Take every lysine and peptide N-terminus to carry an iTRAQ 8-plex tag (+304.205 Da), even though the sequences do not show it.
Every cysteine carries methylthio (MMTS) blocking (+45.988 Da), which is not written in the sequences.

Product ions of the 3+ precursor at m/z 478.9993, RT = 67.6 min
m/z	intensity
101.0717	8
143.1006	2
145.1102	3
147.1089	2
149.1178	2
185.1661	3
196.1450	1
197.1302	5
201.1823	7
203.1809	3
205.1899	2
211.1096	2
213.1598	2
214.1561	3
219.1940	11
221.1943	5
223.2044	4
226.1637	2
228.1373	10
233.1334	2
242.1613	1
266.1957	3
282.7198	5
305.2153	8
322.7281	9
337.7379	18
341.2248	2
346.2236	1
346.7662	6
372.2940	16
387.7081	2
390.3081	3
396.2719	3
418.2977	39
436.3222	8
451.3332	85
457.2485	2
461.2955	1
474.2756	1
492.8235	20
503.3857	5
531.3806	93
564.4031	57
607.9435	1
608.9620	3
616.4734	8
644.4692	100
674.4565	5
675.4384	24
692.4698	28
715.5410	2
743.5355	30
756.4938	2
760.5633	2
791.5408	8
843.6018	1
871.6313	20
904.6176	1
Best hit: LLLVQLK (0.50); or LIIVQIK (0.50)
The sequence fits with Ile and with Leu.
Observed mass: 1433.976 Da
Peak identities, taking the likeliest candidate:
101.0717	8	Q immonium
143.1006	2	?
145.1102	3	?
147.1089	2	?
149.1178	2	?
185.1661	3	internal LV-CO
196.1450	1	?
197.1302	5	?
201.1823	7	?
203.1809	3	?
205.1899	2	?
211.1096	2	?
213.1598	2	internal LV
214.1561	3	?
219.1940	11	?
221.1943	5	?
223.2044	4	?
226.1637	2	y1++
228.1373	10	internal VQ
233.1334	2	?
242.1613	1	?
266.1957	3	?
282.7198	5	?
305.2153	8	tag ion
322.7281	9	?
337.7379	18	?
341.2248	2	internal LVQ
346.2236	1	?
346.7662	6	?
372.2940	16	?
387.7081	2	?
390.3081	3	a1+
396.2719	3	y4++
418.2977	39	b1+
436.3222	8	?
451.3332	85	?
457.2485	2	?
461.2955	1	?
474.2756	1	?
492.8235	20	?
503.3857	5	a2+
531.3806	93	b2+
564.4031	57	y2+
607.9435	1	?
608.9620	3	?
616.4734	8	a3+
644.4692	100	b3+
674.4565	5	y3-H2O+
675.4384	24	y3-NH3+
692.4698	28	y3+
715.5410	2	a4+
743.5355	30	b4+
756.4938	2	?
760.5633	2	?
791.5408	8	y4+
843.6018	1	?
871.6313	20	?
904.6176	1	y5+

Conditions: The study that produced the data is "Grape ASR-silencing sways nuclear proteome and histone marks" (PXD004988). Taxonomy: Vitis vinifera. The study examines how RNAi knockdown of the grape ASR gene VvMSA affects the nuclear proteome of embryogenic cells. Nuclear proteins from wild-type and VvMSA-RNAi cells, four biological replicates each, were split into three sequential extraction fractions. Each fraction set was compared by iTRAQ 8-plex after SCX peptide fractionation. Sample conditions: strain: 41B embryogenic cell line; material: nuclei of embryogenic suspension cells; medium: half-strength MS medium with glycerol, maltose and naphthoxyacetic acid; extract: NaCl fraction (nucleosolic proteins); itraq mix: wild type (4 channels) and VvMSA-RNAi (4 channels). Digestion: trypsin. These spectra were measured on LTQ Orbitrap Velos.